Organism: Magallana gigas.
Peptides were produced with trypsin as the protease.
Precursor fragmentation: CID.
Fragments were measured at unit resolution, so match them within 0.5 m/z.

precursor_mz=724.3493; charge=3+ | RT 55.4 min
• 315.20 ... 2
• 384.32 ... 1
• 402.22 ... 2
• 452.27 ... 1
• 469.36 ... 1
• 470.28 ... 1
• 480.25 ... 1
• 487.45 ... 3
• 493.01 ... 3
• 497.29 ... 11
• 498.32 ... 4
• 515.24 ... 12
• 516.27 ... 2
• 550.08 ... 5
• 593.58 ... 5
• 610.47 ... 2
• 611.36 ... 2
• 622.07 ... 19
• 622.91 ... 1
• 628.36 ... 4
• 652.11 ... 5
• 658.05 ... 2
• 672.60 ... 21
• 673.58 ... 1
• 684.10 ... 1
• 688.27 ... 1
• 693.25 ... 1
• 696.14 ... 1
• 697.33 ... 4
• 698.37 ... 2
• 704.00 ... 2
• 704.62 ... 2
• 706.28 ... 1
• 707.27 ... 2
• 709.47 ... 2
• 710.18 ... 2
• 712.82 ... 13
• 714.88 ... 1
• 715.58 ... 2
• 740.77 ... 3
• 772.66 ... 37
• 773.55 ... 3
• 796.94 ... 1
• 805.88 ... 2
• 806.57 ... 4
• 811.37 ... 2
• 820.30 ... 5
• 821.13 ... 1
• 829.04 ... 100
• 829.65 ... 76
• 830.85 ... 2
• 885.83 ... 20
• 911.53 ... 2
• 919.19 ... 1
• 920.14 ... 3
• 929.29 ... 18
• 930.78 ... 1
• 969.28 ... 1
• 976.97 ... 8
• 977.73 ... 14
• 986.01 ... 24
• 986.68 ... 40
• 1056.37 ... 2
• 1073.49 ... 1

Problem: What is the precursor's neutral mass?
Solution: The m/z less the proton mass (1.00728), all multiplied by 3, is 2170.026 Da.

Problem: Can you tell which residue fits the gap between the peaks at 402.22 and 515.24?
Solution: Delta = 113.02; match: leucine or isoleucine (L/I) (residue mass 113.08).

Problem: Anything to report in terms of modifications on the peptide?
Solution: Reportable modification: yes; oxidation on M19.

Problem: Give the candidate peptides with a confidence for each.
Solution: AENSIISLTGSNPLHDEAM[+15.9949]R (0.99)

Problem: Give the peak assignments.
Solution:
315.20	b3
402.22	b4
497.29	b5-H2O
515.24	b5
516.27	b5 isotope
593.58	y10^2
610.47	b6-H2O
622.07	y11^2
628.36	b6
672.60	y12^2
697.33	b7-H2O
698.37	b7-H2O isotope
772.66	y14^2
829.04	y15^2
885.83	y16^2
911.53	b9-H2O
929.29	y17^2 or b9
986.01	y18^2

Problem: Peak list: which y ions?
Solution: y10, y11, y12, y14, y15, y16 and y18.

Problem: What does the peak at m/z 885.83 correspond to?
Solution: Peak at m/z 885.83, assigned y16^2: the last 16 residues (IISLTGSNPLHDEAMR), charge 2+.